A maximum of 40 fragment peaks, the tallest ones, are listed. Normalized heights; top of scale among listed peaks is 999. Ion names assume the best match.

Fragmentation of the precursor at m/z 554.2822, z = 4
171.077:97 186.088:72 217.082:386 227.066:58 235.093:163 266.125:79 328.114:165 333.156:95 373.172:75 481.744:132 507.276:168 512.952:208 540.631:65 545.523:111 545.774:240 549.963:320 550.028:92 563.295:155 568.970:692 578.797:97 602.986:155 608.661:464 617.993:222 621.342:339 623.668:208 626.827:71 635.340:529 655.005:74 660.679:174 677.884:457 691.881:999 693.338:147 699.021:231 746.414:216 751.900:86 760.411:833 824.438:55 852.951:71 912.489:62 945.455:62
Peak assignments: 186.088 is QG internal | 217.082 is y2-H2O+ | 235.093 is y2+ | 266.125 is HQ internal | 333.156 is QGF internal | 373.172 is b3+ | 481.744 is b7++ | 507.276 is b12+++ | 549.963 is b13+++ | 550.028 is precursor-NH3++++ | 568.970 is b14+++ | 578.797 is b9++ | 617.993 is b15+++ | 626.827 is y11++ | 635.340 is b10++ | 660.679 is b16+++ | 691.881 is b11++ | 699.021 is b17+++ | 751.900 is b12-NH3++ | 760.411 is b12++ | 824.438 is b13++ | 852.951 is b14++
Possible sequences: {"KEDRRYNPPIIHQGFQDT": 0.99}
Monoisotopic mass: 2213.0978 Da
Error: +0.9 ppm
Intensity explained: 63%
Cleavages seen: 11 of 17
Source protein: C-C motif chemokine 6 (Ccl6, P27784)
Residues whose order the peaks leave open: K1-D3, R4-N7

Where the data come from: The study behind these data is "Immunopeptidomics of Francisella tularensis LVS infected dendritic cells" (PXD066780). Was there a digestion step? No, the peptides were measured without protease treatment. Spectra were acquired on Q Exactive.